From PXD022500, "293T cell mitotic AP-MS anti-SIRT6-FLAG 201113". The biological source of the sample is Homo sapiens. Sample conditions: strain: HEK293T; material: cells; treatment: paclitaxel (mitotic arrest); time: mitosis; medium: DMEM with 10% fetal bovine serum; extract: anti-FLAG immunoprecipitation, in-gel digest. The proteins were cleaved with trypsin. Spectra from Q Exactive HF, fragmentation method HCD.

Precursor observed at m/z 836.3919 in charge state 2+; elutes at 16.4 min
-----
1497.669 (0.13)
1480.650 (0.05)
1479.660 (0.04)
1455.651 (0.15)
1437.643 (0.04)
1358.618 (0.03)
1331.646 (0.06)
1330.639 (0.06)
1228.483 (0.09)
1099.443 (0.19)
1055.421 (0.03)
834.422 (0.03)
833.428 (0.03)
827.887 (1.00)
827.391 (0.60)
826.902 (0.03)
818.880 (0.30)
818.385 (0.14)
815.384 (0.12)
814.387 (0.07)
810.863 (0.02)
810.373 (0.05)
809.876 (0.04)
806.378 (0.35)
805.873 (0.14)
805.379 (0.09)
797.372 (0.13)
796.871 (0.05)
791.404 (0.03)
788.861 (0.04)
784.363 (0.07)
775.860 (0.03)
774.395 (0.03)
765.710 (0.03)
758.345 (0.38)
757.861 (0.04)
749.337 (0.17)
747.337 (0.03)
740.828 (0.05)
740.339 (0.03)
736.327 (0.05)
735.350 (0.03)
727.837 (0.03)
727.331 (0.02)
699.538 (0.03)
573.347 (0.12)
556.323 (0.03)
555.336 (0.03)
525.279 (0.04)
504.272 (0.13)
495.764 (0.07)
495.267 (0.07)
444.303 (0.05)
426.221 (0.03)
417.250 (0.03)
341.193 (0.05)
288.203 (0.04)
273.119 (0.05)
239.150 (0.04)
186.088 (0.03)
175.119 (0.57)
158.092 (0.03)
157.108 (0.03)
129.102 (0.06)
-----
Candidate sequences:
#1 [+57.0215]-TNYNDRYDEIRR (0.40)
Precursor neutral mass: 1670.769 Da
Fragment matches:
m/z 827.887: prec-NH3²⁺
m/z 827.391: prec-H2O²⁺
m/z 175.119: y1
m/z 1099.443: b8
m/z 749.337: b11²⁺
m/z 504.272: y7²⁺
m/z 1497.669: b11
m/z 573.347: y4
m/z 1228.483: b9
m/z 495.764: y7-NH3²⁺
m/z 495.267: y7-H2O²⁺
m/z 1480.650: b11-NH3
m/z 740.828: b11-NH3²⁺
m/z 273.119: b2
m/z 444.303: y3
m/z 1479.660: b11-H2O
m/z 740.339: b11-H2O²⁺
m/z 556.323: y4-NH3
m/z 158.092: y1-NH3
m/z 833.428: y6-H2O
m/z 426.221: y6²⁺
m/z 555.336: y4-H2O
m/z 157.108: y1-H2O